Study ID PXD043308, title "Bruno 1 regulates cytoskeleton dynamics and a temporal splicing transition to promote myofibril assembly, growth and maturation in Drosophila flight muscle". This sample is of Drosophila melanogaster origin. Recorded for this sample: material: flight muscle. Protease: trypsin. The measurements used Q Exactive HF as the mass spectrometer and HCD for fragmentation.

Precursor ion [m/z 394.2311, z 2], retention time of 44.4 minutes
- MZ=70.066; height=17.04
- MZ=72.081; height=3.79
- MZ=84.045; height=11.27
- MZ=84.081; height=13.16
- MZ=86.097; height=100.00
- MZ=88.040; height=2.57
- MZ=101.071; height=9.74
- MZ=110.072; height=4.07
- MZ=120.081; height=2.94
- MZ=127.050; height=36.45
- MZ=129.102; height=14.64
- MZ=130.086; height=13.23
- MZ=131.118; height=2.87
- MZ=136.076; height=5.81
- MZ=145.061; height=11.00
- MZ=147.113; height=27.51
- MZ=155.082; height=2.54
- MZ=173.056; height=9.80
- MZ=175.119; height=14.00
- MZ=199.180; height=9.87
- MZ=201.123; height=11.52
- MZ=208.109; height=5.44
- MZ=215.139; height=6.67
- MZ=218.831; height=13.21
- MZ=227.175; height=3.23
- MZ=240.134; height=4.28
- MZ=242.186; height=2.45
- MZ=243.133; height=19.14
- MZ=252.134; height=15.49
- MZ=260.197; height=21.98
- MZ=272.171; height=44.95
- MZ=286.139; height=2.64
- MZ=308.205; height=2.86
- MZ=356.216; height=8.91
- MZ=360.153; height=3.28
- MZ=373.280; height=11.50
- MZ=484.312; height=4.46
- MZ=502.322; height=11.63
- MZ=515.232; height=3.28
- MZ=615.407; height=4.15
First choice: GDLEILK
Probability: 0.50
Not ruled out: GDIELLK (0.50)
Mass alone cannot separate the I and L versions.
Identified fragments for the first candidate:
- y1, 147.113
- y2, 260.197
- y3, 373.280
- y4, 502.322
- y5, 615.407
- y5^2, 308.205
- b2, 173.056
- b3, 286.139
- y1-18, 129.102
- y1-17, 130.086
- y2-18, 242.186
- y4-18, 484.312
- a2, 145.061
- int IL-28, 199.180
- int LE-28, 215.139
- int IL, 227.175
- int LE, 243.133
- int LEI, 356.216
- imm. E-18, 84.045
- imm. K-17, 84.081
- imm. L/I, 86.097
- imm. D, 88.040